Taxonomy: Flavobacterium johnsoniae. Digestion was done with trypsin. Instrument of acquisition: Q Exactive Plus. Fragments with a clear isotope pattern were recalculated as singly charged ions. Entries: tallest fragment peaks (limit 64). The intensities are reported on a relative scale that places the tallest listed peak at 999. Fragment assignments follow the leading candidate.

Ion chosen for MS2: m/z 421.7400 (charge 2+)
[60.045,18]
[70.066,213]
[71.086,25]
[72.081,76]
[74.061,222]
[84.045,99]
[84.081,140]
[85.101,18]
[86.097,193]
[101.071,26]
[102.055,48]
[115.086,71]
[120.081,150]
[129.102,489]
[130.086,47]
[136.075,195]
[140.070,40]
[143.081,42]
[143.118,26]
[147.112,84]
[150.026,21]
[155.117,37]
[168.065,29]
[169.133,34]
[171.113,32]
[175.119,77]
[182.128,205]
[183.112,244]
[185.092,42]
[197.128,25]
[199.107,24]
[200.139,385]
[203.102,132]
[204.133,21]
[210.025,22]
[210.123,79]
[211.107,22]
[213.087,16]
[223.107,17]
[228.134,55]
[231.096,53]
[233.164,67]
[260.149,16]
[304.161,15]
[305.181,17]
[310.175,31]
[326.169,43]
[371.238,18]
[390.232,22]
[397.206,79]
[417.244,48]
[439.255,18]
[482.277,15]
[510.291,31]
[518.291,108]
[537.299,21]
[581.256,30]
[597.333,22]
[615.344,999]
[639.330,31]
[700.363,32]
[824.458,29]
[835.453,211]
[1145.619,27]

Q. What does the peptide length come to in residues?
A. 7 amino acid residues.

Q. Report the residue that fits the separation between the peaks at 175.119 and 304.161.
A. The spacing comes out at 129.042. That corresponds to glutamate (E), residue mass 129.043.

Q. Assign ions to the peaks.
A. {"y1+": 175.119, "y2+": 304.161, "y3+": 417.244, "y4+": 518.291, "y5+": 615.344, "b2+": 228.134, "y5-H2O+": 597.333, "b2-H2O+": 210.123, "b2-NH3+": 211.107, "a1+": 101.071, "a2+": 200.139, "internal VP-CO": 169.133, "internal PT-CO": 171.113, "internal VP": 197.128, "internal PT": 199.107, "P immonium": 70.066, "V immonium": 72.081, "T immonium": 74.061, "E-H2O immonium": 84.045, "L/I immonium": 86.097, "E immonium": 102.055}

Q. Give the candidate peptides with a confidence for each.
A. QVPTLER
P(correct): 0.98

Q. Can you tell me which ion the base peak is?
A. Identity of m/z 615.344: y5+ - the last 5 residues (PTLER), charge 1+.

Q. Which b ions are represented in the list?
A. b2.

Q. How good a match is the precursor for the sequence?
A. From the calculated m/z, 421.7402, an error of -0.4 ppm follows.

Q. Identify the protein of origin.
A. Protein involved in gliding motility SprE (SAMN05444388_101895, A0A1M5HKA0), residues 750 to 756.